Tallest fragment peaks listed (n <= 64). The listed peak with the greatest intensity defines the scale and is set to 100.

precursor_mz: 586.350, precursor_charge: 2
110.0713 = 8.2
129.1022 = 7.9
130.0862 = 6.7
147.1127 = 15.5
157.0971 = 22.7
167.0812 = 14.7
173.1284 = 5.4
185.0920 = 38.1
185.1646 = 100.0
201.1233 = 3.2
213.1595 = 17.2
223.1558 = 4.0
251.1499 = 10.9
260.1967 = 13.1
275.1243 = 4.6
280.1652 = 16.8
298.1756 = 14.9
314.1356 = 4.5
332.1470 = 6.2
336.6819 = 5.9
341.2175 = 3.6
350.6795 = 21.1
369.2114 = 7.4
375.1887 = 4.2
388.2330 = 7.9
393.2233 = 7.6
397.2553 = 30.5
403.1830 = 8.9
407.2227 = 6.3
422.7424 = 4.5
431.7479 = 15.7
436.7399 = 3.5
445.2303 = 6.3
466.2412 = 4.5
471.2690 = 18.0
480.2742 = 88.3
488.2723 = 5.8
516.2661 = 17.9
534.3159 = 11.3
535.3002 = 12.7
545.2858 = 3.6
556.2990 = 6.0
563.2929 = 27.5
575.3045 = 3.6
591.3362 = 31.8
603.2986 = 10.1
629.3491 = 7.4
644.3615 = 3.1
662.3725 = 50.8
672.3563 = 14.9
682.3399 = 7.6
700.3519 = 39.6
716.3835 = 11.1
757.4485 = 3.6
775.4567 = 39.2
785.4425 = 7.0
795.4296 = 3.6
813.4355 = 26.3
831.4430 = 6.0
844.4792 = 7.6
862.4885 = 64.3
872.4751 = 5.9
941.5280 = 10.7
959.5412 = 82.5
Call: VIPSLAGHHIK
Confidence: very strong, 99%
PTMs: none | Order taken from the database: V1-I2, S4-L5
Peak labels: immonium H 110.0713; y1-H2O 129.1022; y1-NH3 130.0862; y1 147.1127; int PS-CO 157.0971; int PS-H2O 167.0812; int SL-CO 173.1284; int PS 185.0920; a2 185.1646; int SL 201.1233; b2 213.1595; int HI-CO 223.1558; int HI 251.1499; y2 260.1967; int HH 275.1243; int IPS-H2O 280.1652; int IPS 298.1756; int GHH 332.1470; int PSLA 369.2114; y3 397.2553; int AGHH 403.1830; y8-H2O^2 422.7424; y8^2 431.7479; int GHHI 445.2303; y9-H2O^2 471.2690; y9^2 480.2742; y4 534.3159; int PSLAGH 563.2929; y5 591.3362; y6 662.3725; y8-H2O 844.4792; y8 862.4885; y9-H2O 941.5280; y9 959.5412

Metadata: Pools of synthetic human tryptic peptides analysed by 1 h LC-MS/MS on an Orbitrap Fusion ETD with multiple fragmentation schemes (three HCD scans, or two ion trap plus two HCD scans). Method used for fragmentation: HCD. Material: synthetic peptides.